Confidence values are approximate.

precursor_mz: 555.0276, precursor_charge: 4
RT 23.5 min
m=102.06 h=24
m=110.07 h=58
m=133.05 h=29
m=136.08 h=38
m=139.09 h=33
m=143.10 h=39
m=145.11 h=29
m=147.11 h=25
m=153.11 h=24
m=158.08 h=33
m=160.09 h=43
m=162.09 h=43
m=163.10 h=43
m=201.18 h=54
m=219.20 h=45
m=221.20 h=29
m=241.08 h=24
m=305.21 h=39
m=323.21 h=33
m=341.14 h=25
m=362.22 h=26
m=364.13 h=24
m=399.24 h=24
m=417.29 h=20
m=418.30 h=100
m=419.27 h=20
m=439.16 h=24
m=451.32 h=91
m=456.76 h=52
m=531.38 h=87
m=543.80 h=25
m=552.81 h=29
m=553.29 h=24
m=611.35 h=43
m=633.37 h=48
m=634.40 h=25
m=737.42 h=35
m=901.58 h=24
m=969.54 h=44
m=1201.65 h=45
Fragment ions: 451.32 y1, 611.35 y2, 418.30 b1, 531.38 b2, 399.24 b4²⁺, 456.76 b5²⁺, 969.54 b6, 439.16 int(HEDG), 110.07 immonium H, 136.08 immonium Y, 305.21 intact tag
Sequence: [iTRAQ8plex]-IIHEDGYSEEEC[Carbamidomethyl]K[iTRAQ8plex]
Assignment confidence: almost certain
Mods: an iTRAQ 8-plex tag on the N-terminus, carbamidomethylation on C12 and an iTRAQ 8-plex tag on K13
Formula: C81[13C]14H149N23[15N]2O33S
Calculated monoisotopic mass: 2216.0881 Da
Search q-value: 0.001
From protein: G protein subunit alpha i3 (GNAI3, A0ABI7ZTR9)
Taxon: Felis catus
Neutral mass: 2216.081 Da
Residues whose order the peaks leave open: H3-E4, Y7-E11

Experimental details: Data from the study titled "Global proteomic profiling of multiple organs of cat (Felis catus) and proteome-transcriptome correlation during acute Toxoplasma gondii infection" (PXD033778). The sample is from Felis catus. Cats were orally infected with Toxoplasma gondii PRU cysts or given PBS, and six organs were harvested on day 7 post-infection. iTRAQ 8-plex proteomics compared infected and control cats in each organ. The protein sample was treated with trypsin for digestion. Instrument | TripleTOF 5600.